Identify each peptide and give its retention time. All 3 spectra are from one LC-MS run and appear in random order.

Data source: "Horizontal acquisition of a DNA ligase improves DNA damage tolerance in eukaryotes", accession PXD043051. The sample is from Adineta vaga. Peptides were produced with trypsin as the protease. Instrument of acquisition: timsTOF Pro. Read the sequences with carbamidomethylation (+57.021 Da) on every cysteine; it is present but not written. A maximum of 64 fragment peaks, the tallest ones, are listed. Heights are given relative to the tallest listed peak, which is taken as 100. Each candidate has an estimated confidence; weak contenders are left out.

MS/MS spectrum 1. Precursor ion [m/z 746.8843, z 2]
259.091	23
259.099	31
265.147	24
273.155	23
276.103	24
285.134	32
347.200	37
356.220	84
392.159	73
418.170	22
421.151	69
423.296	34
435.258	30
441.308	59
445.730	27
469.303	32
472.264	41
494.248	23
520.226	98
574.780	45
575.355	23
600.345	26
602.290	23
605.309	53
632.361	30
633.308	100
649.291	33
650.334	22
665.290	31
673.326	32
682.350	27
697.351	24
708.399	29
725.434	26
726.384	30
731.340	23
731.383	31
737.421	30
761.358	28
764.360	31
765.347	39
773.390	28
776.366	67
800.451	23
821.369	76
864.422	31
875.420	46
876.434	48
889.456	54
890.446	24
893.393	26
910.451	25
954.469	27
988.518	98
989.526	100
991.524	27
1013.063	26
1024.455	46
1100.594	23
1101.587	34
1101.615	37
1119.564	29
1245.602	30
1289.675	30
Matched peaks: y4 (392.16) | y9 (1024.46) | b3 +LLE (356.22) | b4 +I (469.30) | b6 +PC (726.38) | b7 +Y (889.46) | b8 +V (988.52) | b9 +L (1101.62) | b11 +MG (1289.68) | a4 (441.31) | b8 iso1 (989.53)
Candidate sequences:
* LLEIPCYVLMGAN (almost certain, 99%)
Recorded at 92.5 min

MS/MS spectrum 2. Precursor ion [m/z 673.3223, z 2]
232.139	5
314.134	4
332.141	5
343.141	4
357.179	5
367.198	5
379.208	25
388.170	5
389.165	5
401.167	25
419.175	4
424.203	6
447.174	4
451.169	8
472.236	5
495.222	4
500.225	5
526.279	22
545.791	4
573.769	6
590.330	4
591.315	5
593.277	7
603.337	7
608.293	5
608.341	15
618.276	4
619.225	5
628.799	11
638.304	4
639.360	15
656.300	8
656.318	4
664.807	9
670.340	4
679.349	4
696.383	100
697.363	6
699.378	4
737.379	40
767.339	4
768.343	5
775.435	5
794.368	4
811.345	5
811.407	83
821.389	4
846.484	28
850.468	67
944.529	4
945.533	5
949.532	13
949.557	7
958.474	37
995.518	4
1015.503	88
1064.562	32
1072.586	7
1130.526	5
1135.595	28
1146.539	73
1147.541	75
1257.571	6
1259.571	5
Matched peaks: y2 +GR (232.14) | y3 +F (379.21) | y4 +F (526.28) | y5 +L (639.36) | y6 +G (696.38) | y7 +D (811.41) | y8 +F (958.47) | y9 +G (1015.50) | y10 +M (1146.54) | y10^2+ (573.77) | b4 (388.17) | y6-NH3 (679.35) | y7-NH3 (794.37) | y11-NH3 (1257.57) | y11-H2O^2+ (628.80) | p-NH3^2+ (664.81) | y10 iso1 (1147.54)
Candidate sequences:
* AQMGFDGLFFGR (almost certain, 99%)
Recorded at 78.6 min

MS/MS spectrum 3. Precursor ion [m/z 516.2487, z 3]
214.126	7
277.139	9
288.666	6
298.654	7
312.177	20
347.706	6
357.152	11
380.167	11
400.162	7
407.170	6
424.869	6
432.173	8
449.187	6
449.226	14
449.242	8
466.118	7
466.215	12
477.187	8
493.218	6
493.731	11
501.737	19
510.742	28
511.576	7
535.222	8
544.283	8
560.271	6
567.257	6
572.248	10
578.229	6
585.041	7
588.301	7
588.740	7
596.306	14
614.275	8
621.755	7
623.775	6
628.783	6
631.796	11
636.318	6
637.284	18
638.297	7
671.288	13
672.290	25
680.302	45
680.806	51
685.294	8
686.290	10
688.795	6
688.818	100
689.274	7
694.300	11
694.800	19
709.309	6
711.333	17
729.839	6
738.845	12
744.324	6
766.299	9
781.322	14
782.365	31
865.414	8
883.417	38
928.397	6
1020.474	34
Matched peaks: y2 +HR (312.18) | y3 +H (449.24) | y4 +F (596.31) | y4^2+ (298.65) | y5 +D (711.33) | y6 +A (782.37) | y7 +T (883.42) | y8 +H (1020.47) | y8^2+ (510.74) | y10^2+ +NQ (631.80) | y11^2+ +N (688.82) | y5-NH3 (694.30) | y7-H2O (865.41) | y8-H2O^2+ (501.74) | y11-NH3^2+ (680.30) | y12-NH3^2+ (729.84) | internal-NNQ (357.15) | internal-NQH (380.17) | internal-DFH (400.16) | y11-NH3^2+ iso1 (680.81)
Candidate sequences:
* AVNNQHTADFHHR (almost certain, 99%)
Recorded at 8.7 min